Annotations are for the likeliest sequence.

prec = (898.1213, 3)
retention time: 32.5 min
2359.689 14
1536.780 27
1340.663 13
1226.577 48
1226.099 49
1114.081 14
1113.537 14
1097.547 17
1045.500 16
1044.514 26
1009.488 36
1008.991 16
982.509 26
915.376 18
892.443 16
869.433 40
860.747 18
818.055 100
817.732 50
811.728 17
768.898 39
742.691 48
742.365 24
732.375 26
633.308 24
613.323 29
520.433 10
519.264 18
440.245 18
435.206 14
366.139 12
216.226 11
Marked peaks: 519.264 [y4], 633.308 [y5 +N], 732.375 [y6 +V], 869.433 [y7 +H], 982.509 [y8 +I], 1097.547 [y9 +D], 613.323 [y10++ +K], 1340.663 [y11 +D], 1536.780 [y13 +PV], 768.898 [y13++], 1008.991 [y17++], 1044.514 [y18++ +A], 1226.099 [y21++ +PEH], 892.443 [b8], 440.245 [internal PVDK], 1009.488 [y17++ iso1]
Likeliest peptide: IKPEHASETYPVDKDIHVNWTGR [99%]
Backbone bonds with an ion: 13 of 22
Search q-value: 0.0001
Protein match: 6-phosphogluconate dehydrogenase, decarboxylating (ASPBRDRAFT_70964, A0A1L9V0W5)
Species: Aspergillus brasiliensis
Order not fixed by the main ion series: I1-K2, P3-H5, S7-E8, T9-Y10, P11-V12, W20-R23

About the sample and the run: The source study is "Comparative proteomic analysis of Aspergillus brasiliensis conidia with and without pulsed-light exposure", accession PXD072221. The sample under study is from Aspergillus brasiliensis CBS 101740. Conditions of this sample: strain: CBS 101740; material: conidia; treatment: pulsed light; dose: 1.24 J/cm2. Proteins were subjected to digestion with trypsin. What were the spectra measured on? Q Exactive HF.